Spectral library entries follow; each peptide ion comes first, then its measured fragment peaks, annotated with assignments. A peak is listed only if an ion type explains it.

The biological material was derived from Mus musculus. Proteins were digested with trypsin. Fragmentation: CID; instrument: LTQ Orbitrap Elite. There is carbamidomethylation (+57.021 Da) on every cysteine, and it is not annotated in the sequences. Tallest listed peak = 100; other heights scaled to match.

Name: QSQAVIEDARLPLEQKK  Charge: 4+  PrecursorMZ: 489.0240
mass:243.134 | RelativeIntensity:5 | ann:internal IE
mass:327.129 | RelativeIntensity:9 | ann:b3-NH3
mass:361.560 | RelativeIntensity:16 | ann:y9^3
mass:397.183 | RelativeIntensity:22 | ann:b4-H2O
mass:398.167 | RelativeIntensity:24 | ann:b4-NH3
mass:415.193 | RelativeIntensity:4 | ann:b4
mass:442.918 | RelativeIntensity:19 | ann:y11^3
mass:480.611 | RelativeIntensity:100 | ann:y12^3
mass:484.521 | RelativeIntensity:4 | ann:p-H2O^4
mass:496.251 | RelativeIntensity:54 | ann:b5-H2O
mass:513.634 | RelativeIntensity:23 | ann:y13^3
mass:514.265 | RelativeIntensity:8 | ann:b5
mass:532.306 | RelativeIntensity:5 | ann:y4
mass:537.315 | RelativeIntensity:16 | ann:y14^3
mass:537.648 | RelativeIntensity:20 | ann:y14^3 iso1
mass:541.843 | RelativeIntensity:12 | ann:y9^2
mass:580.000 | RelativeIntensity:4 | ann:y15^3
mass:597.314 | RelativeIntensity:6 | ann:b11-H2O^2
mass:599.351 | RelativeIntensity:45 | ann:y10^2
mass:609.338 | RelativeIntensity:15 | ann:b6-H2O
mass:627.349 | RelativeIntensity:16 | ann:b6
mass:654.868 | RelativeIntensity:10 | ann:y11-H2O^2
mass:663.872 | RelativeIntensity:82 | ann:y11^2
mass:720.414 | RelativeIntensity:48 | ann:y12^2
Est. probability: 99%

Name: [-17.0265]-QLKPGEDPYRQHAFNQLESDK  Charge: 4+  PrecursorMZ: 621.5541
mass:349.172 | RelativeIntensity:5 | ann:y3
mass:399.150 | RelativeIntensity:4 | ann:internal PGED
mass:460.203 | RelativeIntensity:2 | ann:y4-H2O
mass:490.738 | RelativeIntensity:3 | ann:y8^2
mass:501.916 | RelativeIntensity:15 | ann:b13^3
mass:526.256 | RelativeIntensity:3 | ann:y9^2
mass:550.939 | RelativeIntensity:7 | ann:b14^3
mass:551.273 | RelativeIntensity:8 | ann:b14^3 iso1
mass:578.285 | RelativeIntensity:85 | ann:y14^3
mass:578.619 | RelativeIntensity:100 | ann:y14^3 iso1
mass:588.953 | RelativeIntensity:5 | ann:b15^3
mass:589.287 | RelativeIntensity:7 | ann:b15^3 iso1
mass:591.298 | RelativeIntensity:10 | ann:y5
mass:631.640 | RelativeIntensity:9 | ann:b16^3
mass:631.973 | RelativeIntensity:14 | ann:b16^3 iso1
mass:636.335 | RelativeIntensity:5 | ann:b6
mass:648.322 | RelativeIntensity:2 | ann:b11^2
mass:669.337 | RelativeIntensity:3 | ann:b17^3
mass:669.667 | RelativeIntensity:4 | ann:b17^3 iso1
mass:702.331 | RelativeIntensity:2 | ann:y6-NH3
mass:711.000 | RelativeIntensity:24 | ann:y18^3
mass:712.346 | RelativeIntensity:5 | ann:b18^3
mass:712.683 | RelativeIntensity:7 | ann:b18^3 iso1
mass:716.852 | RelativeIntensity:21 | ann:b12^2
mass:719.356 | RelativeIntensity:5 | ann:y6
mass:751.362 | RelativeIntensity:57 | ann:b7
mass:779.701 | RelativeIntensity:6 | ann:b20^3
mass:780.036 | RelativeIntensity:10 | ann:b20^3 iso1
mass:816.372 | RelativeIntensity:2 | ann:y7-NH3
mass:825.908 | RelativeIntensity:3 | ann:b14^2
mass:833.398 | RelativeIntensity:19 | ann:y7
mass:866.924 | RelativeIntensity:3 | ann:y14^2
mass:882.924 | RelativeIntensity:2 | ann:b15^2
mass:883.428 | RelativeIntensity:3 | ann:b15^2 iso1
mass:946.959 | RelativeIntensity:2 | ann:b16^2
mass:963.438 | RelativeIntensity:2 | ann:y8-NH3
mass:980.467 | RelativeIntensity:13 | ann:y8
mass:1051.503 | RelativeIntensity:2 | ann:y9
Est. probability: 99%

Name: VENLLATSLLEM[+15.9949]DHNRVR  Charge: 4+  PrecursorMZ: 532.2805
mass:201.123 | RelativeIntensity:13 | ann:a2
mass:229.118 | RelativeIntensity:26 | ann:b2
mass:456.245 | RelativeIntensity:12 | ann:b4
mass:496.252 | RelativeIntensity:12 | ann:y12^3
mass:519.932 | RelativeIntensity:11 | ann:y13^3
mass:536.752 | RelativeIntensity:18 | ann:y8^2
mass:557.625 | RelativeIntensity:15 | ann:y14^3
mass:557.960 | RelativeIntensity:22 | ann:y14^3 iso1
mass:593.292 | RelativeIntensity:39 | ann:y9^2
mass:595.319 | RelativeIntensity:12 | ann:y15^3
mass:633.335 | RelativeIntensity:100 | ann:y16^3
mass:649.839 | RelativeIntensity:16 | ann:y10^2
mass:676.345 | RelativeIntensity:21 | ann:y17^3
mass:693.352 | RelativeIntensity:20 | ann:y11^2
mass:743.874 | RelativeIntensity:16 | ann:y12^2
mass:779.396 | RelativeIntensity:30 | ann:y13^2
mass:835.933 | RelativeIntensity:26 | ann:y14^2
Est. probability: 99%